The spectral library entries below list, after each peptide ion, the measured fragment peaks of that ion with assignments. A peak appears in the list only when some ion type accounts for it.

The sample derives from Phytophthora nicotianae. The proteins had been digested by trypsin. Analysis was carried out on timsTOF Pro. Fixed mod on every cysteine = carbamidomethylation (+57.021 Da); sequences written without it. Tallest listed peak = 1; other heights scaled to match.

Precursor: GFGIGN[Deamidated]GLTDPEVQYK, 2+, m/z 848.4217
1695.826,1.000 [prec]
1473.724,0.034 [y(14)-H2O]
1434.713,0.105 [y(13)]
1416.698,0.015 [y(13)-H2O]
1321.631,0.446 [y(12)]
1303.628,0.014 [y(12)-H2O]
1264.609,0.111 [y(11)]
1258.590,0.023 [b(13)]
1159.521,0.025 [b(12)]
1149.586,0.026 [y(10)]
1092.561,0.044 [y(9)]
979.477,0.217 [y(8)]
933.432,0.078 [b(10)]
915.417,0.019 [b(10)-H2O]
878.426,0.111 [y(7)]
819.911,0.016 [y(15)^2]
818.404,0.044 [b(9)]
763.401,0.249 [y(6)]
717.358,0.058 [b(8)]
699.346,0.027 [b(8)-H2O]
689.361,0.023 [a(8)]
547.253,0.035 [b(6)]
537.308,0.016 [y(4)]
529.241,0.017 [b(6)-H2O]
438.237,0.047 [y(3)]
432.228,0.026 [b(5)]
404.232,0.031 [a(5)]
375.206,0.023 [b(4)]
347.208,0.063 [a(4)]
343.162,0.015 [int GIGN[Deamidated]]
310.174,0.021 [y(2)]
262.119,0.015 [b(3)]
Probability: 0.99

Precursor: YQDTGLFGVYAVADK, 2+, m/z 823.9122
1646.815,1.000 [prec]
1465.705,0.026 [y(14)-H2O]
1355.697,0.249 [y(13)]
1337.680,0.075 [y(13)-H2O]
1314.633,0.024 [b(12)]
1240.653,0.078 [y(12)]
1215.567,0.034 [b(11)]
1139.616,0.224 [y(11)]
1127.507,0.021 [b(10)-NH3]
1082.592,0.118 [y(10)]
981.472,0.071 [b(9)]
969.509,0.302 [y(9)]
882.404,0.017 [b(8)]
815.397,0.209 [prec-NH3^2]
814.897,0.077 [prec-H2O^2]
765.411,0.032 [y(7)]
742.387,0.049 [y(14)^2]
678.311,0.077 [b(6)]
666.347,0.151 [y(6)]
660.305,0.038 [b(6)-H2O]
650.319,0.059 [a(6)]
565.236,0.045 [b(5)]
508.208,0.080 [b(4)]
503.287,0.059 [y(5)]
432.246,0.047 [y(4)]
407.156,0.076 [b(3)]
390.128,0.010 [b(3)-NH3]
387.188,0.013 [int DTGL]
357.181,0.011 [int AVAD]
333.177,0.043 [y(3)]
292.131,0.034 [b(2)]
264.138,0.010 [a(2)]
262.141,0.010 [y(2)]
Probability: 0.99

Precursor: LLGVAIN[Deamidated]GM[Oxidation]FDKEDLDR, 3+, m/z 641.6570
1922.951,0.146 [prec]
1809.879,0.148 [y(16)]
1746.874,0.016 [y(16)-CH4SO 13C]
1745.871,0.011 [y(16)-CH4SO]
1696.791,1.000 [y(15)]
1639.770,0.071 [y(14)]
1632.802,0.110 [y(15)-CH4SO]
1575.767,0.018 [y(14)-CH4SO]
1540.698,0.646 [y(13)]
1469.654,0.129 [y(12)]
1356.577,0.138 [y(11)]
1292.583,0.036 [y(11)-CH4SO]
1241.560,0.075 [y(10)]
1037.495,0.013 [y(8)]
775.397,0.015 [y(6)]
341.221,0.011 [int LGVA]
284.198,0.013 [b(3)]
Probability: 0.99

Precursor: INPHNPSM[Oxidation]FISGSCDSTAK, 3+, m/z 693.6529
2078.931,1.000 [prec]
1851.831,0.247 [y(17)]
1254.590,0.052 [b(11)]
1172.540,0.024 [y(11)]
1054.485,0.295 [b(9)]
1036.477,0.018 [b(9)-H2O]
1025.462,0.108 [y(10)]
912.377,0.763 [y(9)]
907.418,0.083 [b(8)]
894.358,0.056 [y(9)-H2O]
889.406,0.078 [b(8)-H2O]
825.347,0.336 [y(8)]
771.332,0.012 [b(14)-NH3^2]
768.322,0.071 [y(7)]
760.370,0.016 [b(7)]
732.380,0.017 [a(7)]
687.980,0.014 [prec-NH3^3]
680.280,0.043 [int PHNPSM[Oxidation]]
647.810,0.035 [b(12)-NH3^2]
618.797,0.038 [b(11)-H2O^2]
576.284,0.102 [b(5)]
575.770,0.021 [b(10)-NH3^2]
521.262,0.028 [y(5)]
519.236,0.018 [b(9)-NH3^2]
518.744,0.011 [b(9)-H2O^2]
513.233,0.023 [y(10)^2]
456.692,0.039 [y(9)^2]
454.210,0.046 [b(8)^2]
380.692,0.023 [b(7)^2]
228.133,0.012 [b(2)]
Probability: 0.98